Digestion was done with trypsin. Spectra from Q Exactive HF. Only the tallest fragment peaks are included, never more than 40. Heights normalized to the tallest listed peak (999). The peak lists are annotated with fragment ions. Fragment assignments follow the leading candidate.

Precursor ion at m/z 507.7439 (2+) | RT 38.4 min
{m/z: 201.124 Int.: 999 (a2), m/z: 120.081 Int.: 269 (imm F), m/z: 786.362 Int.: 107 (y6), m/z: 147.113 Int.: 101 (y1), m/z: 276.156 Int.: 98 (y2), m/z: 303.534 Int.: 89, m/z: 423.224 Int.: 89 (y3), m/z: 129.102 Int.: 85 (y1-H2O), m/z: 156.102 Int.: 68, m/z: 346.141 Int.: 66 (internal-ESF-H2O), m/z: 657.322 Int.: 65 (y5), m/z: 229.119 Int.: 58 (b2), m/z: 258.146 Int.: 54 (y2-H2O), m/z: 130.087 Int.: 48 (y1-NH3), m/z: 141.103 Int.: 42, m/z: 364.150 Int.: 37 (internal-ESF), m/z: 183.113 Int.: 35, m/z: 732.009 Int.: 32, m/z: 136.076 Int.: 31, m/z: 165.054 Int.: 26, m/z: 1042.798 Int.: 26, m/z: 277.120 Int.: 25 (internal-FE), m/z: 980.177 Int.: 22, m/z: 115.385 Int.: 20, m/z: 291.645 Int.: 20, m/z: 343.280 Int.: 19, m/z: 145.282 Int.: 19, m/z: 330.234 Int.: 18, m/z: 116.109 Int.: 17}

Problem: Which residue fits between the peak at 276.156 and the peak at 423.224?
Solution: They sit 147.068 apart, and that matches phenylalanine (F) (residue mass 147.068).

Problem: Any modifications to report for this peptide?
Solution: Modifications to report: none.

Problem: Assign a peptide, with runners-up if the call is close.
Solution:
* DIESFFEK - 99%

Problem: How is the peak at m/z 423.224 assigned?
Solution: The ion observed at m/z 423.224 is y3. It represents the last 3 residues (FEK), charge 1+.

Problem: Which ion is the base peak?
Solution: The signal at m/z 201.124 corresponds to a2, namely the first 2 residues (DI), charge 1+, minus CO.